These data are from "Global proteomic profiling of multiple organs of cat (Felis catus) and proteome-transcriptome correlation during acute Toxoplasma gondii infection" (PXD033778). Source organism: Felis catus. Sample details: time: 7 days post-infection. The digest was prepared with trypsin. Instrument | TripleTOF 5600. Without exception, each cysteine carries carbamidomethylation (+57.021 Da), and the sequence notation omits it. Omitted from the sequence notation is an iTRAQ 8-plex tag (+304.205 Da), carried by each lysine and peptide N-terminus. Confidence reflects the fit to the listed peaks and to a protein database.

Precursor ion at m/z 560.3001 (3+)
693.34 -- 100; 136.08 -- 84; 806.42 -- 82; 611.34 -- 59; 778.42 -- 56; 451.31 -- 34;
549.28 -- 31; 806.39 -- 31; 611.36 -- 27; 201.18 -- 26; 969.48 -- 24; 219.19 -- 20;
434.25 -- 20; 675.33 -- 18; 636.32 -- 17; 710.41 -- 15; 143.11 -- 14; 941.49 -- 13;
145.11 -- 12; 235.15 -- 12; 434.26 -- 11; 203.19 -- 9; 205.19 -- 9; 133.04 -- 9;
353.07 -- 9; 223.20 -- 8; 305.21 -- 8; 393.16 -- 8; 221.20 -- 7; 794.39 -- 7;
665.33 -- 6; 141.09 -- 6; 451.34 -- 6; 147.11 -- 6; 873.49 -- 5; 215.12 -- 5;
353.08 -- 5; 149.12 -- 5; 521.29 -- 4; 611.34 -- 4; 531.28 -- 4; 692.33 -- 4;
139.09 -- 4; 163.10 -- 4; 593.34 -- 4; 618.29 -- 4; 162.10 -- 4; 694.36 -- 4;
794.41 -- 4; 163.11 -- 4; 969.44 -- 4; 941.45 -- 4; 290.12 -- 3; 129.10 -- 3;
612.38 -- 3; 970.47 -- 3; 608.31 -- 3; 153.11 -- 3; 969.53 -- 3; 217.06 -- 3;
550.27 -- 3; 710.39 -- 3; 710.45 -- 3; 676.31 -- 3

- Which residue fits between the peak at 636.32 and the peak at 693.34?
  Spacing 57.02 -> glycine (G), residue mass 57.02.

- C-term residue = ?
  Lysine, written K.

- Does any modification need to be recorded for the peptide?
  No.

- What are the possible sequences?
  EDSGLYVCK
Chance of being right: 99%
Lower-ranked matches: n/a

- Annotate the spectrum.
    451.31 y1
  611.34 y2
  710.41 y3
  873.49 y4
  434.25 b1
  549.28 b2
  636.32 b3
  693.34 b4
  806.42 b5
  969.48 b6
  593.34 y2-H2O
  969.53 y5-NH3
  531.28 b2-H2O
  618.29 b3-H2O
  675.33 b4-H2O
  521.29 a2
  941.49 a6
  133.04 C(cam) immonium
  136.08 Y immonium
  305.21 intact tag

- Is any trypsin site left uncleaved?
  Missed cleavages: none.

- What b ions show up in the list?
  b1, b2, b3, b4, b5 and b6.

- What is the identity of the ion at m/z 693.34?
  What appears at m/z 693.34 is b4, namely the first 4 residues (EDSG), charge 1+.

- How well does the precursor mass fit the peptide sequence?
  The calculated m/z comes out at 560.3025, for an error of -4.3 ppm.